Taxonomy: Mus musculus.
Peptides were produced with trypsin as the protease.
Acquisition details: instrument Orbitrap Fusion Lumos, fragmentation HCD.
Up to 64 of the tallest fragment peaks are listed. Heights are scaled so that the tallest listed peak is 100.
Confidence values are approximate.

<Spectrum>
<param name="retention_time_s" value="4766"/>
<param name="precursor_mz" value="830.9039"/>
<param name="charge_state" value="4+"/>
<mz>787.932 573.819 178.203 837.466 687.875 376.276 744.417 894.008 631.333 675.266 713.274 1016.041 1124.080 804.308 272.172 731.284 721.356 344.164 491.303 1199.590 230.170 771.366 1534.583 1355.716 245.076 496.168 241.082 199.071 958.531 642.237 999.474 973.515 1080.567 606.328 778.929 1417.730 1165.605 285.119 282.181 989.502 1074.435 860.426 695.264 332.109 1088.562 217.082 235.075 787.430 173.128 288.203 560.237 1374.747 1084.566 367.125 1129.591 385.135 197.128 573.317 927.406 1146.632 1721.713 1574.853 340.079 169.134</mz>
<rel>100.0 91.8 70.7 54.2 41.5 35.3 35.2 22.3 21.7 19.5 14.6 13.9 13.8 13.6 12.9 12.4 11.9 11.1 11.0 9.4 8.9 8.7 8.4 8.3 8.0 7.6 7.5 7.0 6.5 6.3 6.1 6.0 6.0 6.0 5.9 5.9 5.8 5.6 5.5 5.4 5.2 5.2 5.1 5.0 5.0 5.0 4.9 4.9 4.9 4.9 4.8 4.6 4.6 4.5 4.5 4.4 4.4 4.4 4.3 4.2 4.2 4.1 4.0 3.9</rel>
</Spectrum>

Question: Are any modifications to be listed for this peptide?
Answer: Yes, the peptide is modified: oxidation on M10 and a TMT 6/10/11-plex tag on K28.

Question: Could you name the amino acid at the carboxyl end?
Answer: K (lysine).

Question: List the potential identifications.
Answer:
  EEGSEQAPVM[+15.9949]SEDELVSIIDGVLRDDDK[+229.1629] | confident, 98%

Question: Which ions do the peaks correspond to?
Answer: 787.932 (y12++) | 573.819 (y8++) | 837.466 (y13++) | 687.875 (y10++) | 376.276 (y1+) | 744.417 (y11++) | 894.008 (y14++) | 631.333 (y9++) | 675.266 (int. PVM[+15.9949]SED) | 713.274 (b7-H2O+) | 1016.041 (y16++) | 1124.080 (y18++) | 731.284 (b7+) | 721.356 (y4+) | 344.164 (int. PVM[+15.9949]) | 491.303 (y2+) | 230.170 (intact tag) | 1534.583 (b14+) | 245.076 (int. ED) | 241.082 (b2-H2O+) | 199.071 (int. SE-H2O) | 958.531 (y15++) | 642.237 (b6-H2O+) | 973.515 (y6-NH3+) | 1080.567 (y17++) | 606.328 (y3+) | 778.929 (y12-H2O++) | 1074.435 (b10+) | 860.426 (y5-NH3+) | 332.109 (int. SED) | 217.082 (int. SE) | 235.075 (int. M[+15.9949]S) | 560.237 (int. PVM[+15.9949]SE) | 1374.747 (y10+) | 385.135 (b4-H2O+) | 197.128 (int. PV) | 927.406 (b9+) | 1146.632 (y8+) | 1574.853 (y12+) | 169.134 (int. PV-CO)

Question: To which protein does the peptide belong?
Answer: Multiple coagulation factor deficiency protein 2 homolog (Mcfd2, Q8K5B2), residues 102 to 129.

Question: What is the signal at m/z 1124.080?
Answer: m/z: 1124.080 | Ion: y18++ | Description: the last 18 residues (SEDELVSIIDGVLRDDDK), charge 2+